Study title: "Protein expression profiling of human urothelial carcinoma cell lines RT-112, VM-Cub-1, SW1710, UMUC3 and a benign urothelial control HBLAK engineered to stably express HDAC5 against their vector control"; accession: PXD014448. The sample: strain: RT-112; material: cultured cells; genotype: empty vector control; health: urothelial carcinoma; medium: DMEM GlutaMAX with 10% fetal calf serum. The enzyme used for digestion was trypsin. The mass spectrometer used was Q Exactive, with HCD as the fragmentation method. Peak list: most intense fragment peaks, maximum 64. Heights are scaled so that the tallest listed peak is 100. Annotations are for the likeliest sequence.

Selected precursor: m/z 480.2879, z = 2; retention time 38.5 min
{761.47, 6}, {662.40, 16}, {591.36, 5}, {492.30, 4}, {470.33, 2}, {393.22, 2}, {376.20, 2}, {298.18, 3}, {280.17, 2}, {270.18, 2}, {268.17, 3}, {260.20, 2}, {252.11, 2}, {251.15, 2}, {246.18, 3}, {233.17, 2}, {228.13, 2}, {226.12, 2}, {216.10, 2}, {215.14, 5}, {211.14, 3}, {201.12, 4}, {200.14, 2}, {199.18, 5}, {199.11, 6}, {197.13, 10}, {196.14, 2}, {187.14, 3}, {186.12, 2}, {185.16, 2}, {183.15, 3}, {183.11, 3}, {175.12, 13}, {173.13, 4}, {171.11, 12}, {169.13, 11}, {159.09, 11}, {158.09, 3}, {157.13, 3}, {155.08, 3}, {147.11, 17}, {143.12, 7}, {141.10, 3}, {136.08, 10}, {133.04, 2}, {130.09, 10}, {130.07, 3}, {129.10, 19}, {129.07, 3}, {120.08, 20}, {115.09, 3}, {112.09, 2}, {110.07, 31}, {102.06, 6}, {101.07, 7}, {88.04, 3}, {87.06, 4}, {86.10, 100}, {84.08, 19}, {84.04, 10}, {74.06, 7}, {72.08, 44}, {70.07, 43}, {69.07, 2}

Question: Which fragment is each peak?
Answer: 70.07: Imm-P | 72.08: Imm-V | 74.06: a1+ | 112.09: Imm-R-NH3 | 120.08: Imm-F | 158.09: y1-NH3+ | 171.11: a2+ | 175.12: y1+ | 199.11: b2+ | 268.17: internal PVA | 270.18: a3+ | 280.17: b3-H2O+ | 298.18: b3+ | 376.20: y3-NH3+ | 393.22: y3+ | 492.30: y4+ | 591.36: y5+ | 662.40: y6+ | 761.47: y7+

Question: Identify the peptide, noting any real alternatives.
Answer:
1. TPVAVVFAR - 99%

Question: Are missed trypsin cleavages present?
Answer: The peptide contains none.

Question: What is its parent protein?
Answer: Protocadherin Fat 2 (FAT2, Q9NYQ8), residues 3130 to 3138.